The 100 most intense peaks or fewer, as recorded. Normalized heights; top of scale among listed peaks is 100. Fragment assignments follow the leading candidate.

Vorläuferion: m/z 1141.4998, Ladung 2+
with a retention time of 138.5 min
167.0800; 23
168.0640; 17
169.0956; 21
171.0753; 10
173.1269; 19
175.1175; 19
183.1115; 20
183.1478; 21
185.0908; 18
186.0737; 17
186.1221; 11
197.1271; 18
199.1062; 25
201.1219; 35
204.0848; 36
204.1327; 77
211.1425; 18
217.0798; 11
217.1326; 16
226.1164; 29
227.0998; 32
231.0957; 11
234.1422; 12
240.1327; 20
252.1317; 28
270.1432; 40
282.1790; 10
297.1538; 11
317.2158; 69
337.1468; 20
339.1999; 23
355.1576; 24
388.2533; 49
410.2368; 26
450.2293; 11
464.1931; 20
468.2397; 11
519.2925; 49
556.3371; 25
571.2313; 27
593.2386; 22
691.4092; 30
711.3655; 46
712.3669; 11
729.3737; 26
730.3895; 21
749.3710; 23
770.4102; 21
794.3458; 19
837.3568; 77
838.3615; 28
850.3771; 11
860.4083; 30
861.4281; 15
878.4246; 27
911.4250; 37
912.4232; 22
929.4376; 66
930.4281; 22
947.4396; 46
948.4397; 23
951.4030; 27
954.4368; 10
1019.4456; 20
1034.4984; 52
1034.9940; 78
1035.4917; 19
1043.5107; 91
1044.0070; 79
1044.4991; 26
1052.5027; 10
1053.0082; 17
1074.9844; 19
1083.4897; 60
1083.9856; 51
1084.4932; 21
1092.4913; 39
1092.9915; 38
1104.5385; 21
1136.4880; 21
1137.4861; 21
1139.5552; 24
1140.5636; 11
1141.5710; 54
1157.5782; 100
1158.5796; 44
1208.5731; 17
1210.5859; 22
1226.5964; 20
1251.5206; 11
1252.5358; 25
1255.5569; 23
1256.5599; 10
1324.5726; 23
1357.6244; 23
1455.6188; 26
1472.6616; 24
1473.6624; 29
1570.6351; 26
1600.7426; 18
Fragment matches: y2 +GK (204.1327), y3 +L (317.2158), y4 +A (388.2533), y5 +M (519.2925), y8 +ETE (878.4246), y11 +PLS(+79.97) (1255.5569), b7 (729.3737), b8 +M (860.4083), y2-H2O (186.1221), y9-H3PO4 (947.4396), y11-H3PO4 (1157.5782), y12-H3PO4 (1324.5726), y13-H3PO4 (1455.6188), y14-H3PO4 (1570.6351), b4-H2O (355.1576), b5-H2O (468.2397), b7-H2O (711.3655), b9-H3PO4 (929.4376), b19-H3PO4²⁺ (1019.4456), a2 (201.1219), precursor-H3PO4²⁺ (1092.4913), b7-H2O M+1 (712.3669), y9-H3PO4 M+1 (948.4397), precursor-H3PO4²⁺ M+1 (1092.9915), y11-H3PO4 M+1 (1158.5796), y11 M+1 (1256.5599)
Shortlist:
- EVGSLKDMS(+79.97)PLS(+79.97)ETEMALGK (prob. 90%)
Chemical formula: C89H154N22O39P2S2; Error: +8.3 ppm; Explained intensity: 33%; Bonds covered: 8 of 19; Measured neutral mass: 2280.985 Da; Residues the ladder does not order: E1-D7, P10-S12, E13-E15, G19-K20

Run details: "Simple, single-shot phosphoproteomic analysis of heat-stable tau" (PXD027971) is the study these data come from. The study's record names Macaca mulatta and Rattus norvegicus. The sample: material: dorsolateral prefrontal cortex; time: 25.3 years of age; age group: aged; extract: heat-stable fraction, TiO2 phosphopeptide enrichment. The digesting enzyme was trypsin. Mass spectrometer used: Q Exactive.